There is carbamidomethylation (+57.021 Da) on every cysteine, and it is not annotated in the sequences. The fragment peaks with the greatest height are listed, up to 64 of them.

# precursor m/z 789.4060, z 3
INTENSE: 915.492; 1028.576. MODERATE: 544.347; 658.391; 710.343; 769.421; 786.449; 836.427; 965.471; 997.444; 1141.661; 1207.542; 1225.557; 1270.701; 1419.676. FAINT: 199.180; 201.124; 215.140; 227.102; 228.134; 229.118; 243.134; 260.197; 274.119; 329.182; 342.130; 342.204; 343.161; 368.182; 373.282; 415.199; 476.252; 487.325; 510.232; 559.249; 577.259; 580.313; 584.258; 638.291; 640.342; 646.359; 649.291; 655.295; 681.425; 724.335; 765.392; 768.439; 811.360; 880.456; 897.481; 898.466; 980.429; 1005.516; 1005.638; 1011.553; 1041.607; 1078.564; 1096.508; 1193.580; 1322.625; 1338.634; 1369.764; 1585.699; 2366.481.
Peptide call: LNDSFFSWVELIEQNGNLIK
Est. probability: 0.99
Other possibilities: none close
PTMs: none | Calculated mass: 2365.1954 Da | Explained intensity: 68% | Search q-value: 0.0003 | From protein: Acetyl-CoA carboxylase, mitochondrial (HFA1, P32874) | Location: 1578-1597 | Neutral mass: 2365.196 Da
Assigned peaks:
260.197  y2
373.282  y3
487.325  y4
544.347  y5
658.391  y6
786.449  y7
915.492  y8
1028.576  y9
1141.661  y10
1270.701  y11
1369.764  y12
228.134  b2
343.161  b3
577.259  b5
724.335  b6
811.360  b7
997.444  b8
1096.508  b9
1225.557  b10
1338.634  b11
769.421  y7-NH3
897.481  y8-H2O
898.466  y8-NH3
1011.553  y9-NH3
559.249  b5-H2O
1207.542  b10-H2O
201.124  internal VE-CO
215.140  internal EL-CO
229.118  internal VE
243.134  internal EL
274.119  internal SW
342.204  internal VEL
415.199  internal WVE

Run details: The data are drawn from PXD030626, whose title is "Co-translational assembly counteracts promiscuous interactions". Source organism: Saccharomyces cerevisiae. Recorded for this sample: material: affinity pull-down eluate. The protein sample was treated with trypsin for digestion. Data were collected on Orbitrap Fusion Lumos. These are deconvoluted peaks, so an ion of higher charge, the precursor included, can appear at its 1+ m/z.